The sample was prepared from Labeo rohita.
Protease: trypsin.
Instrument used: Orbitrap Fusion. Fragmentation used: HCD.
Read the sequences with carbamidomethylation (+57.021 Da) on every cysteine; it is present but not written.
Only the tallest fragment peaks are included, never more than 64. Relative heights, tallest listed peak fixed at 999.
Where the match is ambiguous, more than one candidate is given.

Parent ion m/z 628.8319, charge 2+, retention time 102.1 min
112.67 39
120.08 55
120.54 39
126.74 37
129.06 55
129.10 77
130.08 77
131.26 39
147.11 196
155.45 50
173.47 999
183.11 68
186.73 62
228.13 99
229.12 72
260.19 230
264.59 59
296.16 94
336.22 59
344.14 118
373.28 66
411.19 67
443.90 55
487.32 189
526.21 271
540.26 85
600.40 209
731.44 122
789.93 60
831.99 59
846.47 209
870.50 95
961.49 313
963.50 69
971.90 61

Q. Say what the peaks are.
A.
y8: 961.49
b5: 526.21
y2: 260.19
y5: 600.40
y7: 846.47
y1: 147.11
y4: 487.32
y6: 731.44
internal LDD: 344.14
internal LN: 228.13
b3: 296.16
y1-NH3: 130.08
y1-H2O: 129.10
internal LD: 229.12
b4: 411.19
y3: 373.28

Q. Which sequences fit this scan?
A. (-17.03)-QALDDMLNILK
Confidence: confident, 99%

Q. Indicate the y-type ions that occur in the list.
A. y1, y2, y3, y4, y5, y6, y7 and y8.

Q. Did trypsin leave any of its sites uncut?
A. Count: 0.

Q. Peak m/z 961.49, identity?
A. Peak m/z 961.49 -> y8: the last 8 residues (DDMLNILK), charge 1+.